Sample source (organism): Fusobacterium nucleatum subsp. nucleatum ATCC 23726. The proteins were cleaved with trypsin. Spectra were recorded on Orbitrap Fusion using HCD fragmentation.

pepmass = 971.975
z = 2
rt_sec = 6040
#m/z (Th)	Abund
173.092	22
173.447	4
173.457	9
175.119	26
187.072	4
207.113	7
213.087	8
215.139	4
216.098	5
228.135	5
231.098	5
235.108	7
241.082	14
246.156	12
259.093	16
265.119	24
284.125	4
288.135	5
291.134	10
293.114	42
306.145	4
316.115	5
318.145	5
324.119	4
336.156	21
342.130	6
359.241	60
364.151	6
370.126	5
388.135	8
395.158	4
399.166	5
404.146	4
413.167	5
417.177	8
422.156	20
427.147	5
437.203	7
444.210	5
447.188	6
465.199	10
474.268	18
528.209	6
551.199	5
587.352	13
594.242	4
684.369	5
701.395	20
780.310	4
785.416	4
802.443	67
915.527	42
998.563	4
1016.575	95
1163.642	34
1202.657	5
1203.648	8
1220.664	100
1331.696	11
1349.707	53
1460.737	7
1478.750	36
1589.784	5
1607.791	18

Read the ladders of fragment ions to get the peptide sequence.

The precursor has m/z 971.975 and charge 2+, which gives a neutral mass of 1941.935 Da.

y fragments, read from the C-terminus, starting with one water and one proton (19.018):
y1 175.119: +156.101 = R
y2 246.156: +71.037 = A
y3 359.241: +113.085 = L/I
y4 474.268: +115.027 = D
y5 587.352: +113.084 = L/I
y6 701.395: +114.043 = N
y7 802.443: +101.048 = T
y8 915.527: +113.084 = L/I
y9 1016.575: +101.048 = T
y10 1163.642: +147.067 = F
y11 1220.664: +57.022 = G
y12 1349.707: +129.043 = E
y13 1478.750: +129.043 = E
y14 1607.791: +129.041 = E
Delta (MH+ - last y): 335.15 = an unread stretch

The b ions, taken from the N-terminus, build up from a proton (1.007):
b2 173.092: +172.085 = a gap that fits A + T (order open)
b3 336.156: +163.064 = Y
b4 465.199: +129.043 = E
b5 594.242: +129.043 = E
b? 780.310: +186.068 = a gap that fits W, or A + D, or E + G (order open)

Partial sequence: <gap 172.085>YEEEGFTLTNLDLAR. L stands for leucine or isoleucine, which have the same mass.

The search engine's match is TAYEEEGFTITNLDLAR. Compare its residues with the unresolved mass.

Gap 172.085 -> TA (172.085)
The peptide's calculated mass is 1941.932 Da.

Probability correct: 99%
Annotated peaks: b2 (173.092); y1 (175.119); int(EG) (187.072); int(AY-CO) (207.113); int(TI) (215.139); int(TN) (216.098); int(NL) (228.135); int(EE-CO) (231.098); int(AY) (235.108); int(EE-H2O) (241.082); y2 (246.156); int(EE) (259.093); int(YE-CO) (265.119); int(GFT-H2O) (288.135); int(YE) (293.114); int(GFT) (306.145); int(EEG) (316.115); b3-H2O (318.145); b3 (336.156); y3 (359.241); int(AYE) (364.151); int(EEE-H2O) (370.126); int(EEE) (388.135); int(YEE-H2O) (404.146); int(YEE) (422.156); a4 (437.203); int(TNLD) (444.210); b4-H2O (447.188); b4 (465.199); y4 (474.268); int(YEEE) (551.199); y5 (587.352); b5 (594.242); y6-NH3 (684.369); y6 (701.395); b7 (780.310); y7-NH3 (785.416); y7 (802.443); y8 (915.527); y9-H2O (998.563); y9 (1016.575); y10 (1163.642); y11-H2O (1202.657); y11-NH3 (1203.648); y11 (1220.664); y12-H2O (1331.696); y12 (1349.707); y13-H2O (1460.737); y13 (1478.750); y14-H2O (1589.784); y14 (1607.791)